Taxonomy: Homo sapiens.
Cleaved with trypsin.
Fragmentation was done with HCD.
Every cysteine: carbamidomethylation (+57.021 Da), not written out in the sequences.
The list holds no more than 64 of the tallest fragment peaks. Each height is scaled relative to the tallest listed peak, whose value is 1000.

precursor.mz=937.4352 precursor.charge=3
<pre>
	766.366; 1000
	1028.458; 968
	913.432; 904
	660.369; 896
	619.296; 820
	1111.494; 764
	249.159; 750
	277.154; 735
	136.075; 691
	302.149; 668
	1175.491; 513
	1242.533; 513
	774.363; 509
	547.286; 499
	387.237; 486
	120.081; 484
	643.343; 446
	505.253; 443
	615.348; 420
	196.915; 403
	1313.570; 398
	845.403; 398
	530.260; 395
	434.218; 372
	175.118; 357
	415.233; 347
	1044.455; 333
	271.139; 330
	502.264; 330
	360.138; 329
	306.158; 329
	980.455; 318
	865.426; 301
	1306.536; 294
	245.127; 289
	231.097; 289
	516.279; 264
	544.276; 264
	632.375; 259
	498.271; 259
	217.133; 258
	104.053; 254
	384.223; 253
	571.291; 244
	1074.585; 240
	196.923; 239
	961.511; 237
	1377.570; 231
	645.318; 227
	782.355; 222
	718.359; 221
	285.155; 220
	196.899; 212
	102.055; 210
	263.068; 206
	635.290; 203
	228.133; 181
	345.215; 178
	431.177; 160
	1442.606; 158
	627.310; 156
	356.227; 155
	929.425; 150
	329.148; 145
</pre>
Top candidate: LYVGNIPFGITEEAMM[Oxidation]DFFNAQMR
Probability: 98%
Modifications: oxidation on M16
Share of listed intensity explained: 75%
Cleavages seen: 16 of 23
Order not shown by the fragments: L1-Y2, V3-N5, P7-G9, T11-E13
Peak labels:
<pre>
	766.366; 1000 y6
	1028.458; 968 y8
	913.432; 904 y7
	660.369; 896 b6
	619.296; 820 y5
	1111.494; 764 y9-64
	249.159; 750 a2
	277.154; 735 b2
	136.075; 691 imm. Y
	302.149; 668 internal-PFG
	1175.491; 513 y9
	1242.533; 513 y10-64
	774.363; 509 ?
	547.286; 499 b5
	387.237; 486 ?
	120.081; 484 imm. F
	643.343; 446 b6-17
	505.253; 443 y4
	615.348; 420 ?
	196.915; 403 ?
	1313.570; 398 y11-64
	845.403; 398 ?
	530.260; 395 b5-17
	434.218; 372 y3
	175.118; 357 y1
	415.233; 347 b4-18
	1044.455; 333 ?
	271.139; 330 internal-VGN
	502.264; 330 ?
	360.138; 329 internal-TEE
	306.158; 329 y2
	980.455; 318 ?
	865.426; 301 ?
	1306.536; 294 y10
	245.127; 289 internal-PF
	231.097; 289 internal-TE
	516.279; 264 internal-PFGIT
	544.276; 264 ?
	632.375; 259 a6
	498.271; 259 ?
	217.133; 258 internal-PF-28
	104.053; 254 imm. M
	384.223; 253 internal-VGNI
	571.291; 244 ?
	1074.585; 240 b10
	196.923; 239 ?
	961.511; 237 b9
	1377.570; 231 y11
	645.318; 227 internal-PFGITE
	782.355; 222 ?
	718.359; 221 ?
	285.155; 220 internal-GNI
	196.899; 212 ?
	102.055; 210 imm. E
	263.068; 206 internal-M[Oxidation]D
	635.290; 203 ?
	228.133; 181 internal-NI
	345.215; 178 ?
	431.177; 160 internal-TEEA
	1442.606; 158 y12-64
	627.310; 156 ?
	356.227; 155 ?
	929.425; 150 ?
	329.148; 145 ?
</pre>